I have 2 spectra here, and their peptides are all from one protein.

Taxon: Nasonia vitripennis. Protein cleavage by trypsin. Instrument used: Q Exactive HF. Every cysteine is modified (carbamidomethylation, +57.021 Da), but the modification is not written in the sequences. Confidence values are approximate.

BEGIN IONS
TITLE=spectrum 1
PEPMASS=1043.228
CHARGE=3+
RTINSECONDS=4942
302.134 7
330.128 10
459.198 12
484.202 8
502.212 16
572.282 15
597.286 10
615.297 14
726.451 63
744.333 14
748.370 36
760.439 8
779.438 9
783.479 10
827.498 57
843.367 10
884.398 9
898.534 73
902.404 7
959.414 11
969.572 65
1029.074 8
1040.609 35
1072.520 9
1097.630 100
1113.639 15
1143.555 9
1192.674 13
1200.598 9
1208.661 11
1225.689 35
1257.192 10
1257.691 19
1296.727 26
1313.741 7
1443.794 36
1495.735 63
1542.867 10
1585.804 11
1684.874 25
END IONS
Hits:
* TAEEALESAGLASNKLVFAQGAAATPVELLR (prob. 0.99)
Interpreted peaks: 302.134 b3, 330.128 internal AEE, 484.202 b5-H2O, 502.212 b5, 597.286 b6-H2O, 615.297 b6, 726.451 y6, 744.333 b7, 827.498 y7, 884.398 b9-H2O, 898.534 y8, 902.404 b9, 969.572 y9, 1040.609 y10, 1072.520 b11, 1097.630 y11, 1113.639 y22++, 1143.555 b12, 1192.674 y24++, 1208.661 y12-NH3, 1225.689 y12, 1257.192 y25++, 1257.691 y25++ 13C, 1296.727 y13, 1313.741 y26++, 1443.794 y14, 1542.867 y15, 1585.804 b16, 1684.874 b17

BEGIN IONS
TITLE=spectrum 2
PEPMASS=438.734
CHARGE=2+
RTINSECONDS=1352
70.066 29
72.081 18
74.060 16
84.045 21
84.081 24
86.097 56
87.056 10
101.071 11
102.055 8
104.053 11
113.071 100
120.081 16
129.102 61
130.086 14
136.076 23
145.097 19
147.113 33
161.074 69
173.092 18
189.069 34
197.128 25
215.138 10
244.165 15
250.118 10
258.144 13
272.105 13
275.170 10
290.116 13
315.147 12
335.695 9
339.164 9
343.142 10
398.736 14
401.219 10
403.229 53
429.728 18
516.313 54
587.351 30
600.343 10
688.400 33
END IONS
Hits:
* GMTALGAQK (prob. 0.99)
Interpreted peaks: 74.060 immonium T, 84.045 immonium Q-NH3, 84.081 immonium K-NH3, 86.097 immonium L/I, 101.071 immonium Q, 104.053 immonium M, 129.102 y1-H2O, 130.086 y1-NH3, 145.097 internal TA-CO, 147.113 y1, 161.074 a2, 173.092 internal TA, 189.069 b2, 258.144 y2-NH3, 272.105 b3-H2O, 275.170 y2, 290.116 b3, 335.695 y7-H2O++, 343.142 b4-H2O, 401.219 y8-H2O++, 403.229 y4, 429.728 p-H2O++, 516.313 y5, 587.351 y6, 688.400 y7

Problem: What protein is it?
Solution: Acetyl-CoA hydrolase (A0A7M7QU47).

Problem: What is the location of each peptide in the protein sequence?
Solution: TAEEALESAGLASNKLVFAQGAAATPVELLR (50-80), GMTALGAQK (81-89).

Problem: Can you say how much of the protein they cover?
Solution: Covered residues: 40/481 (8%).